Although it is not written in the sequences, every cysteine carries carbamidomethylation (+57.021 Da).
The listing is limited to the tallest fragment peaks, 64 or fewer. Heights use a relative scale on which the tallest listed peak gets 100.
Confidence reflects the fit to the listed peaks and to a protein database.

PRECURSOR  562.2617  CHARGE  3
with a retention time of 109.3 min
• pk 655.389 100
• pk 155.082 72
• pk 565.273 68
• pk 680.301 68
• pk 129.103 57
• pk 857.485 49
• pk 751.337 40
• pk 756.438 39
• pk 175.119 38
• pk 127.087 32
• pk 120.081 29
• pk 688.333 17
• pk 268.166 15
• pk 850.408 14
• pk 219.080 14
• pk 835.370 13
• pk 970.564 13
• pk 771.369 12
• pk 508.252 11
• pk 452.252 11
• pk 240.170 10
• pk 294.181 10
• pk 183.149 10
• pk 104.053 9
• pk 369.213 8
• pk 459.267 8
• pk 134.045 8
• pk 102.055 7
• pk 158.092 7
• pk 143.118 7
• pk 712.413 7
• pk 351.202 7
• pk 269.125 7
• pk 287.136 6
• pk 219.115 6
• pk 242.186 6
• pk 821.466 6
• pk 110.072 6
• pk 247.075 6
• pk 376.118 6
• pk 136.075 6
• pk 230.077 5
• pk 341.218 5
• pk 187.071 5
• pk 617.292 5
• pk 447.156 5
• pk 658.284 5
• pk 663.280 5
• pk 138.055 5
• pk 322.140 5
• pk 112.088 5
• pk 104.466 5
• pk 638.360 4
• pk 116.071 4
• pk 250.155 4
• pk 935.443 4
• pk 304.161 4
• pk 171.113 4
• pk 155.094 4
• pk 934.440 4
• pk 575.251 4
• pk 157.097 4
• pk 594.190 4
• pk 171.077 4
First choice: LKDMEAM[Oxidation]VADGGFER [98%]
Mods: oxidation on M7
Calculated mass: 1683.7596 Da
Precursor mass error: +2.2 ppm
Intensity explained: 40%
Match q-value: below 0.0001
Order not shown by the fragments: L1-K2, D3-E5, G12-F13
Explained peaks:
y5+	565.273
y6+	680.301
y7+	751.337
y1+	175.119
imm(F)	120.081
b6+	688.333
y8+	850.408
b7+	835.370
b7-CH4SO+	771.369
y4+	508.252
imm(M)	104.053
imm(E)	102.055
y1-NH3+	158.092
y2-NH3+	287.136
b2+	242.186
internal DME	376.118
internal DGG	230.077
b5+	617.292
internal DMEA	447.156
y6-NH3+	663.280
imm(R-NH3)	112.088
b8+ isotope	935.443
y2+	304.161
b8+	934.440
Probably co-isolated: GPLTTPVGGGIR (2+), giving b2+ 155.082, b3+ 268.166, b4+ 369.213, y5+ 459.267, y7+ 655.389, y8+ 756.438, y9+ 857.485, y10+ 970.564

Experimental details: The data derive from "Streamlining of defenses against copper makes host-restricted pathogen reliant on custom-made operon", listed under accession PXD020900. organism=Bordetella bronchiseptica. The sample: material: cells; medium: Stainer-Scholte medium. Protein cleavage by trypsin. Mass spectrometer used: Q Exactive.